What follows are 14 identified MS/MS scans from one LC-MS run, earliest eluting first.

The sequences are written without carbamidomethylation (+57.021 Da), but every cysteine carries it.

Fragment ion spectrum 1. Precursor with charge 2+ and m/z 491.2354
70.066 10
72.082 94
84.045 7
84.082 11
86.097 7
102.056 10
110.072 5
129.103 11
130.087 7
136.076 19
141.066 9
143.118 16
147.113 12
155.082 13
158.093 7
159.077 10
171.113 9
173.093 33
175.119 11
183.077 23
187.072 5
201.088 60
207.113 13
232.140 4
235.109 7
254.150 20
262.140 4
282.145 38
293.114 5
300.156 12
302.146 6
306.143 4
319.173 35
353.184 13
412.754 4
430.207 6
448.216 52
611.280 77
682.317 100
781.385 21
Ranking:
#1 EAVAYESGR (0.99)
Matched peaks:
70.066 10 ?
72.082 94 imm V
84.045 7 imm E-H2O
84.082 11 ?
86.097 7 ?
102.056 10 a1
110.072 5 ?
129.103 11 ?
130.087 7 ?
136.076 19 imm Y
141.066 9 ?
143.118 16 int AV-CO
147.113 12 ?
155.082 13 ?
158.093 7 y1-NH3
159.077 10 ?
171.113 9 int AV
173.093 33 a2
175.119 11 y1
183.077 23 b2-H2O
187.072 5 ?
201.088 60 b2
207.113 13 int AY-CO
232.140 4 y2
235.109 7 int AY
254.150 20 ?
262.140 4 ?
282.145 38 b3-H2O
293.114 5 int YE
300.156 12 b3
302.146 6 y3-NH3
306.143 4 y5++
319.173 35 y3
353.184 13 b4-H2O
412.754 4 ?
430.207 6 y4-H2O
448.216 52 y4
611.280 77 y5
682.317 100 y6
781.385 21 y7

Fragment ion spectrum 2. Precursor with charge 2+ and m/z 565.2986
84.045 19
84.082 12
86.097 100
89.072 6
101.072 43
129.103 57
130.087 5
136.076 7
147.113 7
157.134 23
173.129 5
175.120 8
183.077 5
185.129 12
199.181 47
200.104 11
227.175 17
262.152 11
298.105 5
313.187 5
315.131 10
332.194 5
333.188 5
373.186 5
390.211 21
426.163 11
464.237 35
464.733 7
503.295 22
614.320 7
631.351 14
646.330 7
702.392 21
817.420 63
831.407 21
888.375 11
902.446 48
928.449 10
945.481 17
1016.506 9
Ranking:
#1 LAQDAQIQSR (0.90)
Matched peaks:
84.045 19 imm Q-NH3
84.082 12 ?
86.097 100 imm L/I
89.072 6 ?
101.072 43 imm Q
129.103 57 ?
130.087 5 ?
136.076 7 ?
147.113 7 ?
157.134 23 a2
173.129 5 ?
175.120 8 y1
183.077 5 ?
185.129 12 b2
199.181 47 ?
200.104 11 int AQ
227.175 17 ?
262.152 11 y2
298.105 5 ?
313.187 5 b3
315.131 10 int AQD
332.194 5 ?
333.188 5 ?
373.186 5 y3-NH3
390.211 21 y3
426.163 11 ?
464.237 35 y8-H2O++
464.733 7 y8-NH3++
503.295 22 y4
614.320 7 y5-NH3
631.351 14 y5
646.330 7 ?
702.392 21 y6
817.420 63 y7
831.407 21 ?
888.375 11 ?
902.446 48 ?
928.449 10 y8-NH3
945.481 17 y8
1016.506 9 y9
Another precursor seems to contribute: LIAGGAAQNSAR/2 at m/z 564.81, with b2 227.175, y3 333.188, y6 646.330, y9 831.407, y10 902.446

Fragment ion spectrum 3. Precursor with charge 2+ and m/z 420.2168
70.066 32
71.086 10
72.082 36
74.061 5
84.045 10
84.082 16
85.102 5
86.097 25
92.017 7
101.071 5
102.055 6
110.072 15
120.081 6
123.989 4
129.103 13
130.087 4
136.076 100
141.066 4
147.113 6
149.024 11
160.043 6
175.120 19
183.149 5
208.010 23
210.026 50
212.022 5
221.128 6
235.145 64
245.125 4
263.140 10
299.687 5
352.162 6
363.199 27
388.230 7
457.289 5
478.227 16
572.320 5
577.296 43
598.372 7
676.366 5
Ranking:
#1 YVVDTSR (0.99)
Matched peaks:
70.066 32 ?
71.086 10 ?
72.082 36 imm V
74.061 5 imm T
84.045 10 ?
84.082 16 ?
85.102 5 ?
86.097 25 ?
92.017 7 ?
101.071 5 ?
102.055 6 ?
110.072 15 ?
120.081 6 ?
123.989 4 ?
129.103 13 ?
130.087 4 ?
136.076 100 imm Y
141.066 4 ?
147.113 6 ?
149.024 11 ?
160.043 6 ?
175.120 19 y1
183.149 5 ?
208.010 23 ?
210.026 50 ?
212.022 5 ?
221.128 6 ?
235.145 64 a2
245.125 4 ?
263.140 10 b2
299.687 5 ?
352.162 6 ?
363.199 27 y3
388.230 7 ?
457.289 5 ?
478.227 16 y4
572.320 5 ?
577.296 43 y5
598.372 7 ?
676.366 5 y6

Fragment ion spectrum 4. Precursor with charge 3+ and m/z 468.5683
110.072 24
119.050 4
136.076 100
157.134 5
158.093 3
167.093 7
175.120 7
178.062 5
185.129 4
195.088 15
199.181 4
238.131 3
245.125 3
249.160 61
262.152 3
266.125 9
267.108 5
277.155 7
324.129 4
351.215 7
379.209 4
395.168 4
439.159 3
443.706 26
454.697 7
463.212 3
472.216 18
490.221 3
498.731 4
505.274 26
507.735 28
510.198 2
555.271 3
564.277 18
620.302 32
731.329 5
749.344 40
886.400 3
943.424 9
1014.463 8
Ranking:
#1 YIIAGHEDGSVSR (0.99)
Matched peaks:
110.072 24 imm H
119.050 4 ?
136.076 100 imm Y
157.134 5 int IA-CO
158.093 3 y1-NH3
167.093 7 int GH-CO
175.120 7 y1
178.062 5 ?
185.129 4 int IA
195.088 15 int GH
199.181 4 ?
238.131 3 ?
245.125 3 y2-NH3
249.160 61 a2
262.152 3 y2
266.125 9 int AGH
267.108 5 int HE
277.155 7 b2
324.129 4 int GHE
351.215 7 ?
379.209 4 int IAGH
395.168 4 int AGHE
439.159 3 int GHED
443.706 26 y8++
454.697 7 ?
463.212 3 y9-H2O++
472.216 18 y9++
490.221 3 ?
498.731 4 y10-H2O++
505.274 26 y5
507.735 28 y10++
510.198 2 ?
555.271 3 y11-H2O++
564.277 18 y11++
620.302 32 y6
731.329 5 y7-H2O
749.344 40 y7
886.400 3 y8
943.424 9 y9
1014.463 8 y10

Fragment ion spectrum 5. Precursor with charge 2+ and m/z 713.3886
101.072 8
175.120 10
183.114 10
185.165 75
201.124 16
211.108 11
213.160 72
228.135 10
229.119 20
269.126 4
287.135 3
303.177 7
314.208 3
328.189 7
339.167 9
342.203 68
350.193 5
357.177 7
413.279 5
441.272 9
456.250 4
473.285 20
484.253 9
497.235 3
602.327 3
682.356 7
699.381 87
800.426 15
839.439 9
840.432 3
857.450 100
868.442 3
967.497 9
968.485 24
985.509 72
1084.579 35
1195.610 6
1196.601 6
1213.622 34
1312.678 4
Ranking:
#1 IVEVQGTPEGIQR (0.99)
Matched peaks:
101.072 8 imm Q
175.120 10 y1
183.114 10 ?
185.165 75 a2
201.124 16 int VE-CO
211.108 11 int VE-H2O
213.160 72 b2
228.135 10 int VQ
229.119 20 int VE
269.126 4 int QGT-H2O
287.135 3 int QGT
303.177 7 y2
314.208 3 a3
328.189 7 int VEV
339.167 9 int EVQ-H2O
342.203 68 b3
350.193 5 y6++
357.177 7 int EVQ
413.279 5 a4
441.272 9 b4
456.250 4 int VEVQ
473.285 20 y4
484.253 9 y9-H2O++
497.235 3 ?
602.327 3 y5
682.356 7 y6-NH3
699.381 87 y6
800.426 15 y7
839.439 9 y8-H2O
840.432 3 ?
857.450 100 y8
868.442 3 ?
967.497 9 y9-H2O
968.485 24 y9-NH3
985.509 72 y9
1084.579 35 y10
1195.610 6 y11-H2O
1196.601 6 y11-NH3
1213.622 34 y11
1312.678 4 y12

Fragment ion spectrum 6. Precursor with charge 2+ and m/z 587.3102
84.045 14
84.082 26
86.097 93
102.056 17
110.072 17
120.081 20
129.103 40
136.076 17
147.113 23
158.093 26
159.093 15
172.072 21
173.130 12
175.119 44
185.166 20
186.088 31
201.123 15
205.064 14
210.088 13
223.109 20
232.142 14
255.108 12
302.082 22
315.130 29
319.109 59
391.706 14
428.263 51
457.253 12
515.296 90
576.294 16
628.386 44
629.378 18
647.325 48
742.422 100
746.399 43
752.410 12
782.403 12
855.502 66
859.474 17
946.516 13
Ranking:
#1 NGM[Oxidation]INISPVGR (0.90)
Matched peaks:
84.045 14 ?
84.082 26 ?
86.097 93 imm L/I
102.056 17 ?
110.072 17 ?
120.081 20 ?
129.103 40 ?
136.076 17 ?
147.113 23 ?
158.093 26 y1-NH3
159.093 15 ?
172.072 21 b2
173.130 12 int IS-CO
175.119 44 y1
185.166 20 ?
186.088 31 ?
201.123 15 int IS
205.064 14 int GM[Oxidation]
210.088 13 ?
223.109 20 ?
232.142 14 y2
255.108 12 b3-CH4SO
302.082 22 b3-NH3
315.130 29 ?
319.109 59 b3
391.706 14 ?
428.263 51 y4
457.253 12 ?
515.296 90 y5
576.294 16 ?
628.386 44 y6
629.378 18 ?
647.325 48 ?
742.422 100 y7
746.399 43 ?
752.410 12 ?
782.403 12 ?
855.502 66 y8
859.474 17 ?
946.516 13 ?

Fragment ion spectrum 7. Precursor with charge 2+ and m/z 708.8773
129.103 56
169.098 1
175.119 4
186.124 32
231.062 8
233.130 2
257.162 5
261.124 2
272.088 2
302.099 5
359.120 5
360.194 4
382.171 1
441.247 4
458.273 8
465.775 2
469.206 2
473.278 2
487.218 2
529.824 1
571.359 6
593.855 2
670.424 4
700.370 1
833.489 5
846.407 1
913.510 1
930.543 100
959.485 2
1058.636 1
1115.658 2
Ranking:
#1 DDAGKPYVLPSVR (0.99)
Matched peaks:
129.103 56 ?
169.098 1 ?
175.119 4 y1
186.124 32 int GK
231.062 8 b2
233.130 2 int PY-CO
257.162 5 y2-NH3
261.124 2 int PY
272.088 2 ?
302.099 5 b3
359.120 5 b4
360.194 4 int PYV
382.171 1 ?
441.247 4 y4-NH3
458.273 8 y4
465.775 2 y8++
469.206 2 b5-H2O
473.278 2 int PYVL
487.218 2 b5
529.824 1 y9++
571.359 6 y5
593.855 2 y11++
670.424 4 y6
700.370 1 parent-NH3++
833.489 5 y7
846.407 1 b8
913.510 1 y8-NH3
930.543 100 y8
959.485 2 b9
1058.636 1 y9
1115.658 2 y10

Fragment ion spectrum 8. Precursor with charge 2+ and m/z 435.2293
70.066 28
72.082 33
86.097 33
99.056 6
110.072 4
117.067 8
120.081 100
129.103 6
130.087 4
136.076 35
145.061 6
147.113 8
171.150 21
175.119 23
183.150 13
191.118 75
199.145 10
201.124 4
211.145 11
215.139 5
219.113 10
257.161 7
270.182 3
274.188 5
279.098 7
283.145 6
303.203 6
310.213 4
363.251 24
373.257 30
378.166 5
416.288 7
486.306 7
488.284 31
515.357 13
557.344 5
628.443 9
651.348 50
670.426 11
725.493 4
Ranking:
#1 AFYDVVR (0.99)
Matched peaks:
70.066 28 ?
72.082 33 imm V
86.097 33 ?
99.056 6 ?
110.072 4 ?
117.067 8 ?
120.081 100 imm F
129.103 6 ?
130.087 4 ?
136.076 35 imm Y
145.061 6 ?
147.113 8 ?
171.150 21 int VV-CO
175.119 23 y1
183.150 13 ?
191.118 75 a2
199.145 10 int VV
201.124 4 ?
211.145 11 ?
215.139 5 ?
219.113 10 b2
257.161 7 y2-NH3
270.182 3 ?
274.188 5 y2
279.098 7 int YD
283.145 6 ?
303.203 6 ?
310.213 4 ?
363.251 24 ?
373.257 30 y3
378.166 5 int YDV
416.288 7 ?
486.306 7 ?
488.284 31 y4
515.357 13 ?
557.344 5 ?
628.443 9 ?
651.348 50 y5
670.426 11 ?
725.493 4 ?

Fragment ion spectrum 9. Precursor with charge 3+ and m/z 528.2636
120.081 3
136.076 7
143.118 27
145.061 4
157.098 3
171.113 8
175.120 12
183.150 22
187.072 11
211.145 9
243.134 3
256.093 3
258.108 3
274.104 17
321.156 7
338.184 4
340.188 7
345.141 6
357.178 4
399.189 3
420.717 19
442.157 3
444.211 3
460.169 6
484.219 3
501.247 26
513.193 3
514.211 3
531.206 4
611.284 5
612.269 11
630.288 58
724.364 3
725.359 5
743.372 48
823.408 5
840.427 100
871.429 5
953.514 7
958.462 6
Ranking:
#1 AVGESGEIPLEYYR (0.99)
Matched peaks:
120.081 3 ?
136.076 7 imm Y
143.118 27 a2
145.061 4 int SG
157.098 3 int VG
171.113 8 b2
175.120 12 y1
183.150 22 int IP-CO
187.072 11 int GE
211.145 9 int IP
243.134 3 int EI
256.093 3 int GES-H2O
258.108 3 ?
274.104 17 int GES
321.156 7 y2-NH3
338.184 4 y2
340.188 7 int EIP
345.141 6 ?
357.178 4 b4
399.189 3 ?
420.717 19 y6++
442.157 3 ?
444.211 3 b5
460.169 6 ?
484.219 3 y3-NH3
501.247 26 y3
513.193 3 ?
514.211 3 ?
531.206 4 ?
611.284 5 ?
612.269 11 b7-H2O
630.288 58 y4
724.364 3 ?
725.359 5 ?
743.372 48 y5
823.408 5 y6-NH3
840.427 100 y6
871.429 5 ?
953.514 7 y7
958.462 6 ?

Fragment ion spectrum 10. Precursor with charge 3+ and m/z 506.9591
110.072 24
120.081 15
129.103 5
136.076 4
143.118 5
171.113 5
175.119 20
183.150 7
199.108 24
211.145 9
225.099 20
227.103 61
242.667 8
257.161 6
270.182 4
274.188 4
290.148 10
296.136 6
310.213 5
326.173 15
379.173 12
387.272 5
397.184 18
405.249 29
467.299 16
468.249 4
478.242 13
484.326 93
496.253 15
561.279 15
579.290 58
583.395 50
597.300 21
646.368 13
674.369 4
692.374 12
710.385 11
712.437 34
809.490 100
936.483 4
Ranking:
#1 HSATVTLPEVPLVR (0.99)
Matched peaks:
110.072 24 imm H
120.081 15 ?
129.103 5 ?
136.076 4 ?
143.118 5 ?
171.113 5 ?
175.119 20 y1
183.150 7 int LP-CO
199.108 24 int PE-CO
211.145 9 int LP
225.099 20 b2
227.103 61 int PE
242.667 8 y4++
257.161 6 y2-NH3
270.182 4 ?
274.188 4 y2
290.148 10 b6-H2O++
296.136 6 b3
310.213 5 int VPL
326.173 15 int PEV
379.173 12 b4-H2O
387.272 5 y3
397.184 18 b4
405.249 29 y7++
467.299 16 y4-NH3
468.249 4 ?
478.242 13 b5-H2O
484.326 93 y4
496.253 15 b5
561.279 15 ?
579.290 58 b6-H2O
583.395 50 y5
597.300 21 b6
646.368 13 ?
674.369 4 ?
692.374 12 b7-H2O
710.385 11 b7
712.437 34 y6
809.490 100 y7
936.483 4 b9

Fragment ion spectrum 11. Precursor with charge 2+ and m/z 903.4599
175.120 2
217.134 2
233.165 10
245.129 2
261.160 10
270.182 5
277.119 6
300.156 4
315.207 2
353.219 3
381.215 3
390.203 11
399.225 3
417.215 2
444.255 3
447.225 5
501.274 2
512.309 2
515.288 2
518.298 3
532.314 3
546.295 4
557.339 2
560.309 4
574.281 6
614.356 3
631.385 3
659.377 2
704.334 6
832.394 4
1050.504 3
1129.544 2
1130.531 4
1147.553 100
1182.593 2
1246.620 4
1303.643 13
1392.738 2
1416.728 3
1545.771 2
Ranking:
#1 LFELGVPFAQGTENQR (0.99)
Matched peaks:
175.120 2 y1
217.134 2 int PF-CO
233.165 10 a2
245.129 2 int PF
261.160 10 b2
270.182 5 int LGV
277.119 6 int FE
300.156 4 int ELG
315.207 2 ?
353.219 3 ?
381.215 3 ?
390.203 11 b3
399.225 3 int ELGV
417.215 2 ?
444.255 3 ?
447.225 5 int FELG
501.274 2 ?
512.309 2 ?
515.288 2 ?
518.298 3 ?
532.314 3 a5
546.295 4 ?
557.339 2 ?
560.309 4 b5
574.281 6 y10++
614.356 3 ?
631.385 3 a6
659.377 2 b6
704.334 6 y6
832.394 4 y7
1050.504 3 y9
1129.544 2 y10-H2O
1130.531 4 y10-NH3
1147.553 100 y10
1182.593 2 ?
1246.620 4 y11
1303.643 13 y12
1392.738 2 ?
1416.728 3 y13
1545.771 2 y14

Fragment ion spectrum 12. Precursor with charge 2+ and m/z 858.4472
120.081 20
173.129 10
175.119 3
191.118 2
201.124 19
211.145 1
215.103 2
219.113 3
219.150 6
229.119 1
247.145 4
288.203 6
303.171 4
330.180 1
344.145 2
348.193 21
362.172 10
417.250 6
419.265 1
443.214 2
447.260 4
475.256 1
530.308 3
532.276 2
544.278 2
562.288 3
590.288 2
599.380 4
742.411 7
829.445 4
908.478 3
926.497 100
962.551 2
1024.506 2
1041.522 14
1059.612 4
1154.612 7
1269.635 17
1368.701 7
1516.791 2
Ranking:
#1 SLFVDLDPSPIDEIR (0.99)
Matched peaks:
120.081 20 imm F
173.129 10 a2
175.119 3 y1
191.118 2 ?
201.124 19 b2
211.145 1 int PI
215.103 2 int VD
219.113 3 ?
219.150 6 int FV-CO
229.119 1 int DL
247.145 4 int FV
288.203 6 y2
303.171 4 ?
330.180 1 b3-H2O
344.145 2 int DLD
348.193 21 b3
362.172 10 int FVD
417.250 6 y3
419.265 1 a4
443.214 2 int VDLD
447.260 4 b4
475.256 1 int LFVD
530.308 3 ?
532.276 2 y4
544.278 2 b5-H2O
562.288 3 b5
590.288 2 ?
599.380 4 ?
742.411 7 y6
829.445 4 y7
908.478 3 y8-H2O
926.497 100 y8
962.551 2 ?
1024.506 2 y9-NH3
1041.522 14 y9
1059.612 4 ?
1154.612 7 y10
1269.635 17 y11
1368.701 7 y12
1516.791 2 ?

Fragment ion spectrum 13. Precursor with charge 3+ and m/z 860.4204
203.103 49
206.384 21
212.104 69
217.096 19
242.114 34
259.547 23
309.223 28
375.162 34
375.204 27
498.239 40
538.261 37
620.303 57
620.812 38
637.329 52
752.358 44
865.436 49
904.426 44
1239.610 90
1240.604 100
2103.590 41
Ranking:
#1 TTGFPSVMTIFSAPNYLDVYNNK (0.90)
Matched peaks:
203.103 49 b2
206.384 21 ?
212.104 69 int PN
217.096 19 ?
242.114 34 b3-H2O
259.547 23 ?
309.223 28 ?
375.162 34 ?
375.204 27 y3
498.239 40 ?
538.261 37 y4
620.303 57 y10++
620.812 38 ?
637.329 52 y5
752.358 44 y6
865.436 49 y7
904.426 44 b9-H2O
1239.610 90 y10
1240.604 100 y10 isotope
2103.590 41 ?

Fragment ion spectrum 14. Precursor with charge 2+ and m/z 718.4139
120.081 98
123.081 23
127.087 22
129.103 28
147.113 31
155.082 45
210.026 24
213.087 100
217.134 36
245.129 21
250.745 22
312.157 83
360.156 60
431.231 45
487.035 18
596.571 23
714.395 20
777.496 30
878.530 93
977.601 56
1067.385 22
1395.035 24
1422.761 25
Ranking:
#1 FPDVVTFVTGIIK (0.99)
Matched peaks:
120.081 98 imm F
123.081 23 ?
127.087 22 ?
129.103 28 y1-H2O
147.113 31 y1
155.082 45 ?
210.026 24 ?
213.087 100 int PD
217.134 36 a2
245.129 21 b2
250.745 22 ?
312.157 83 int PDV
360.156 60 b3
431.231 45 ?
487.035 18 ?
596.571 23 ?
714.395 20 ?
777.496 30 y7
878.530 93 y8
977.601 56 y9
1067.385 22 ?
1395.035 24 ?
1422.761 25 ?

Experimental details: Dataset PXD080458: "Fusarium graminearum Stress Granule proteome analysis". In terms of species, the sample is from Fusarium graminearum. The sample: extract: stress granule-enriched fraction. Protease used: trypsin. MS/MS acquired on Q Exactive.